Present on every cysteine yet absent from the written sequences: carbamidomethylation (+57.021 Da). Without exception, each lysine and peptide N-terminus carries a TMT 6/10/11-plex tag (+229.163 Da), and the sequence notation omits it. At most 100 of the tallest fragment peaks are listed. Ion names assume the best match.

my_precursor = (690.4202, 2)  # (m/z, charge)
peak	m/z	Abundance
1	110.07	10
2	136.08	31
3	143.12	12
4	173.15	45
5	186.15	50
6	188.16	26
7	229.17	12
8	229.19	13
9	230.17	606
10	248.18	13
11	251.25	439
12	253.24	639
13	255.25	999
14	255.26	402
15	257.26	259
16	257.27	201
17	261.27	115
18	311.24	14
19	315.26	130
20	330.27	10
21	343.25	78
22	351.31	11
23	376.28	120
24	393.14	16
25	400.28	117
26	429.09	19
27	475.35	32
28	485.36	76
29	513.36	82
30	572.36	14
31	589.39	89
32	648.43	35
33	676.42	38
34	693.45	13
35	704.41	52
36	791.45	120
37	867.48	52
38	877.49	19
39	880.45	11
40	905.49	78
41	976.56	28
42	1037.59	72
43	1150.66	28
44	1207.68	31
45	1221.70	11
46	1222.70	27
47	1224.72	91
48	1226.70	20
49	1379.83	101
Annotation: 136.08 (imm(Y)); 230.17 (tag ion); 315.26 (a1); 343.25 (b1); 376.28 (y1); 393.14 (int YDN); 400.28 (b2); 475.35 (y2); 485.36 (a3); 513.36 (b3); 572.36 (y3-NH3); 589.39 (y3); 648.43 (a4); 676.42 (b4); 704.41 (y4); 791.45 (b5); 867.48 (y5); 905.49 (b6); 1037.59 (y7); 1379.83 (precursor)
Best hit: IGLYDNVK
Chance of being right: 99%
Cleavages seen: 7 of 7
Protein match: Dicarboxylate carrier UCP2 (A0A3Q2DR56)
Location: 93-100
Observed mass: 1378.826 Da

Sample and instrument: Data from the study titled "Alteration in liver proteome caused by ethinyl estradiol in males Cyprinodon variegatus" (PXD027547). organism=Cyprinodon variegatus. Sample details: run type: fraction series; material: liver; sex: male; TMT mix: 5 ethinyl estradiol 100 ng/L pools and 5 solvent control (DMSO) pools; time: 7 days exposure. The peptides result from digestion with trypsin. The instrument was LTQ Orbitrap Elite.